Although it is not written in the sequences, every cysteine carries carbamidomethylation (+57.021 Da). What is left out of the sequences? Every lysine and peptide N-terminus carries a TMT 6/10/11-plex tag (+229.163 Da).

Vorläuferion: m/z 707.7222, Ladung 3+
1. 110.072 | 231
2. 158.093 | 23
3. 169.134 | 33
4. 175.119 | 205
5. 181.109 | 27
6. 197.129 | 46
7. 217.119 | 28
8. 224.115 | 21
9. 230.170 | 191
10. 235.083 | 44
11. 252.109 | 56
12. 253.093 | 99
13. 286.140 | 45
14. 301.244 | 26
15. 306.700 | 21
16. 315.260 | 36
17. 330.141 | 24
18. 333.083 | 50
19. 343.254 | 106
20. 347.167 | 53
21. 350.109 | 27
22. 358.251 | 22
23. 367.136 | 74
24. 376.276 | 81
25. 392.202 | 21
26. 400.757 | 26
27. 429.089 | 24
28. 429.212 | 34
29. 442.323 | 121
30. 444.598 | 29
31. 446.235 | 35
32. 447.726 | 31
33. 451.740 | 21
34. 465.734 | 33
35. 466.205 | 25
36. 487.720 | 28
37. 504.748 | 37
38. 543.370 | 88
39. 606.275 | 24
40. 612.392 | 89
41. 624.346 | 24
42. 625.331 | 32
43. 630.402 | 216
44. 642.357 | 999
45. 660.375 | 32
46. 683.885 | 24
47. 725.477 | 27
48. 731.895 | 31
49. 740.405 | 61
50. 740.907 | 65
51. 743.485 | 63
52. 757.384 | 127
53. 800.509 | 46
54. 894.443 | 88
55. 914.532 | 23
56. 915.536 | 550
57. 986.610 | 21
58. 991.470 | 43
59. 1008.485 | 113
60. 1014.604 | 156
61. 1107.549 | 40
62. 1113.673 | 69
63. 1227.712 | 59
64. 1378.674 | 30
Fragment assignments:
y1 +R	175.119
y3 +GD	347.167
y4 +V	446.235
y6 +PV	642.357
y7 +D	757.384
y8 +H	894.443
y8^2	447.726
y9 +N	1008.485
y9^2	504.748
y10 +V	1107.549
y13 +GDV	1378.674
b1 +L	343.254
b2 +V	442.323
b3 +T	543.370
b4 +S	630.402
b5 +I	743.485
b6 +G	800.509
b7 +D	915.536
b8 +V	1014.604
b9 +V	1113.673
b10 +N	1227.712
b12^2 +HD	740.405
y1-17	158.093
y3-17	330.141
y4-17	429.212
y6-18	624.346
y6-17	625.331
b4-18	612.392
b5-18	725.477
b12-17^2	731.895
a1	315.260
a8	986.610
internal-PV-28	169.134
internal-PV	197.129
internal-NH-28	224.115
internal-NH	252.109
internal-HD	253.093
internal-IGD	286.140
internal-NHD	367.136
internal-VNHD	466.205
imm. H	110.072
tag ion	230.170
b12^2 M+1	740.907
Proposed peptide: LVTSIGDVVNHDPVVGDR [0.99]
Elemental formula: C89[13C]4H154N25[15N]O30
Calculated monoisotopic mass: 2120.1429 Da
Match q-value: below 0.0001
From protein: Glycogen phosphorylase, brain form (Pygb, P53534)
Organism: Rattus norvegicus
Measured neutral mass: 2120.145 Da

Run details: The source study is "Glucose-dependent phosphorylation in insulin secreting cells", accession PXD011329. Sample species: Rattus norvegicus. Recorded for this sample: strain: INS-1E; material: cell lysate; medium: Krebs-Ringer bicarbonate HEPES buffer; multiplexed conditions: high glucose 16.7 mM and low glucose 2.5 mM at 5, 30 and 60 min. Peptides were produced with trypsin as the protease. MS used: LTQ Orbitrap Elite.